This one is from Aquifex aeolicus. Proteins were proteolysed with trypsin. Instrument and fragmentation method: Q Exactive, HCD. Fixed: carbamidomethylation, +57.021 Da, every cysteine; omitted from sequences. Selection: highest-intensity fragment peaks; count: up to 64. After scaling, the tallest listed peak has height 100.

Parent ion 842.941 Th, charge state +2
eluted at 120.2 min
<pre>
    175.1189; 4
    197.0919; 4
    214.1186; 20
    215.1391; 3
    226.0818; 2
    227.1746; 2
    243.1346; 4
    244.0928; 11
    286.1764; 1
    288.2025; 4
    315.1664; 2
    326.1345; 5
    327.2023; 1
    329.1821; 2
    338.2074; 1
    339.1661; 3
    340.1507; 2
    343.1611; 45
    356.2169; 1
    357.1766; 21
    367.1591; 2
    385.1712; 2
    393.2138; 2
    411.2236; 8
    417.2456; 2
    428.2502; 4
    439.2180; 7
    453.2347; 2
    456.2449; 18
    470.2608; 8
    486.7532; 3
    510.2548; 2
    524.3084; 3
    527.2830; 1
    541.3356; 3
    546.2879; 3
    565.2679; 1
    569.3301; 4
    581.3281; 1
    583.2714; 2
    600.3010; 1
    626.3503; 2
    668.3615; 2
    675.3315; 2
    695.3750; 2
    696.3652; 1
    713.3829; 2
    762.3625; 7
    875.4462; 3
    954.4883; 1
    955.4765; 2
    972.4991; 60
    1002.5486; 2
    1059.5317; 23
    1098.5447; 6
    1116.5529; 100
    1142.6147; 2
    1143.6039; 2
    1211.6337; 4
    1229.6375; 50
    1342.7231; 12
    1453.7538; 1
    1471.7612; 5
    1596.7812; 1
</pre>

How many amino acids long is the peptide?
A total of 15 residues.

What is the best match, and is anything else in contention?
1. VNELLGSPLSEEELR (confidence 99%)

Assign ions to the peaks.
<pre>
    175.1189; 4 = y1
    197.0919; 4 = b2-NH3
    214.1186; 20 = b2
    215.1391; 3 = int EL-CO
    226.0818; 2 = int NE-H2O
    227.1746; 2 = int LL
    243.1346; 4 = int EL
    244.0928; 11 = int NE
    286.1764; 1 = unknown
    288.2025; 4 = y2
    315.1664; 2 = a3
    326.1345; 5 = b3-NH3
    327.2023; 1 = unknown
    329.1821; 2 = unknown
    338.2074; 1 = int ELL-H2O
    339.1661; 3 = int NEL-H2O
    340.1507; 2 = unknown
    343.1611; 45 = b3
    356.2169; 1 = int ELL
    357.1766; 21 = int NEL
    367.1591; 2 = unknown
    385.1712; 2 = unknown
    393.2138; 2 = unknown
    411.2236; 8 = unknown
    417.2456; 2 = y3
    428.2502; 4 = a4
    439.2180; 7 = b4-NH3
    453.2347; 2 = unknown
    456.2449; 18 = b4
    470.2608; 8 = int NELL
    486.7532; 3 = y8^2
    510.2548; 2 = unknown
    524.3084; 3 = unknown
    527.2830; 1 = unknown
    541.3356; 3 = a5
    546.2879; 3 = y4
    565.2679; 1 = unknown
    569.3301; 4 = b5
    581.3281; 1 = unknown
    583.2714; 2 = unknown
    600.3010; 1 = unknown
    626.3503; 2 = b6
    668.3615; 2 = unknown
    675.3315; 2 = y5
    695.3750; 2 = b7-H2O
    696.3652; 1 = unknown
    713.3829; 2 = b7
    762.3625; 7 = y6
    875.4462; 3 = y7
    954.4883; 1 = y8-H2O
    955.4765; 2 = y8-NH3
    972.4991; 60 = y8
    1002.5486; 2 = unknown
    1059.5317; 23 = y9
    1098.5447; 6 = y10-H2O
    1116.5529; 100 = y10
    1142.6147; 2 = unknown
    1143.6039; 2 = unknown
    1211.6337; 4 = y11-H2O
    1229.6375; 50 = y11
    1342.7231; 12 = y12
    1453.7538; 1 = y13-H2O
    1471.7612; 5 = y13
    1596.7812; 1 = unknown
</pre>

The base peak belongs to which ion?
Peak m/z 1116.5529 -> y10: the last 10 residues (GSPLSEEELR), charge 1+.

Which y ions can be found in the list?
y1, y2, y3, y4, y5, y6, y7, y8, y9, y10, y11, y12 and y13.